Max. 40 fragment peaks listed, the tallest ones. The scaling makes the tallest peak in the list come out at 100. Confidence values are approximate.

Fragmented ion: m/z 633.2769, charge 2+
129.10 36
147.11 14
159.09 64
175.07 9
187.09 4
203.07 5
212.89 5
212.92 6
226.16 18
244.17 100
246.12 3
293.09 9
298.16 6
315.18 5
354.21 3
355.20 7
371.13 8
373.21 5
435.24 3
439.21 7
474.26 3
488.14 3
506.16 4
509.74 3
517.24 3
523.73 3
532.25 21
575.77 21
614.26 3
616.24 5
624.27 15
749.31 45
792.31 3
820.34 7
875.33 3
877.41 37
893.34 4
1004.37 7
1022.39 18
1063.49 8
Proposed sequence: DSWKDC(cam)TEPK 0.99
Modifications: carbamidomethylation on C6
Monoisotopic mass: 1264.5394 Da
Bond coverage: 8 of 9
Protein: Si:ch211-137i24.10 (tm4sf21a, A2BEN8)
Residues: 135-144
Residues the ladder does not order: D5-C6
Fragment matches:
- 147.11: y1
- 244.17: y2
- 373.21: y3
- 474.26: y4
- 749.31: y6
- 877.41: y7
- 439.21: y7^2
- 1063.49: y8
- 532.25: y8^2
- 575.77: y9^2
- 203.07: b2
- 517.24: b4
- 792.31: b6
- 893.34: b7
- 1022.39: b8
- 129.10: y1-H2O
- 226.16: y2-H2O
- 355.20: y3-H2O
- 523.73: y8-NH3^2
- 371.13: b3-H2O
- 614.26: b5-H2O
- 875.33: b7-H2O
- 1004.37: b8-H2O
- 175.07: a2
- 624.27: parent-H2O^2
- 315.18: WK internal
- 506.16: DC(cam)TE internal
- 159.09: imm W

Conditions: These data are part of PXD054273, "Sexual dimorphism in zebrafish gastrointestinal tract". The specimen is from Danio rerio. Recorded for this sample: material: gastrointestinal tract. Proteolytic enzyme: trypsin. Run on Q Exactive HF, fragmented with HCD.